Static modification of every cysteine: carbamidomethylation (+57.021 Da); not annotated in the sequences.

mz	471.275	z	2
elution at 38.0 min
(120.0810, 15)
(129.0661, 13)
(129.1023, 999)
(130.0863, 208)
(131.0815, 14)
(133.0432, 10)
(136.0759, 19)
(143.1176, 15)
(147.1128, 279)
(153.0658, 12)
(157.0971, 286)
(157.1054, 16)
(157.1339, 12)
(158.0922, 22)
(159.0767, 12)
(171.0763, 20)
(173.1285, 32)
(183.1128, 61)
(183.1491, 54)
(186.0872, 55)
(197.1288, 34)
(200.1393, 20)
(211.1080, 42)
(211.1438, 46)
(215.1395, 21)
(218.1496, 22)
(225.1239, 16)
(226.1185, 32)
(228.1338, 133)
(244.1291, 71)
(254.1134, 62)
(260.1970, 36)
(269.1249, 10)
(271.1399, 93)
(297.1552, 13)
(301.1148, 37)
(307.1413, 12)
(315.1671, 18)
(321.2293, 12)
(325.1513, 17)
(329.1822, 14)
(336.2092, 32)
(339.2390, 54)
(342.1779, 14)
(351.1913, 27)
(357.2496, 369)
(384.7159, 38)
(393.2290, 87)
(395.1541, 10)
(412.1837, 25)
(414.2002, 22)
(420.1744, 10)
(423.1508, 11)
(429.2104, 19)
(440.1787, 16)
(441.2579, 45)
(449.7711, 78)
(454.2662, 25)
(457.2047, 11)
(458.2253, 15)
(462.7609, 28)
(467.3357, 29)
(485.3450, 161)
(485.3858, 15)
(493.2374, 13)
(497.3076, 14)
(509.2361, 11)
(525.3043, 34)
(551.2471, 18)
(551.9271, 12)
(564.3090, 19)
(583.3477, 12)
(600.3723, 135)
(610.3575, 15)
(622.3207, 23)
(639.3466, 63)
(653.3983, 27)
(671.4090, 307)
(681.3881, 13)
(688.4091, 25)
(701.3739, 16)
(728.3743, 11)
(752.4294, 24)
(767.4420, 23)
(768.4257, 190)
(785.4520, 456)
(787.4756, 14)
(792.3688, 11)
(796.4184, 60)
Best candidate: (carb)-LNADKPIK
Conf.: 80%
Precursor neutral mass: 940.535 Da
Fragment ions:
129.1023: a1
130.0863: y1-NH3
147.1128: y1
157.0971: b1
158.0922: NA-CO internal
183.1491: PI-CO internal
186.0872: NA internal
211.1438: PI internal
244.1291: DK internal
254.1134: b2-NH3
260.1970: y2
271.1399: b2
301.1148: NAD internal
315.1671: ADK internal
325.1513: b3-NH3
336.2092: y6^2+
339.2390: y3-H2O
342.1779: b3
357.2496: y3
384.7159: y7-NH3^2+
393.2290: y7^2+
429.2104: a4
440.1787: b4-NH3
454.2662: DKPI internal
457.2047: b4
462.7609: p-NH3^2+
467.3357: y4-H2O
485.3450: y4
583.3477: y5-NH3
600.3723: y5
653.3983: y6-H2O
671.4090: y6
767.4420: y7-H2O
768.4257: y7-NH3
785.4520: y7

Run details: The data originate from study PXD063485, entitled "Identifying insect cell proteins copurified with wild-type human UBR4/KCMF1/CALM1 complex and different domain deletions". The sample analysed here came from Trichoplusia ni. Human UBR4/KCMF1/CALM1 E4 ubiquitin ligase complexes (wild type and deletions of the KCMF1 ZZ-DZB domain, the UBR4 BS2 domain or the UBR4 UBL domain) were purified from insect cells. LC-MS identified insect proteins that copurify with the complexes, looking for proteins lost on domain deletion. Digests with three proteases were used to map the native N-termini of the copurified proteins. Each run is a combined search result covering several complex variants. The sample: strain: High Five cells; material: purified recombinant human UBR4/KCMF1/CALM1 complex with copurified insect proteins; extract: HisTrap affinity and size-exclusion purification. Protein cleavage by trypsin. Fragment spectra were generated by HCD and measured on Orbitrap Exploris 480.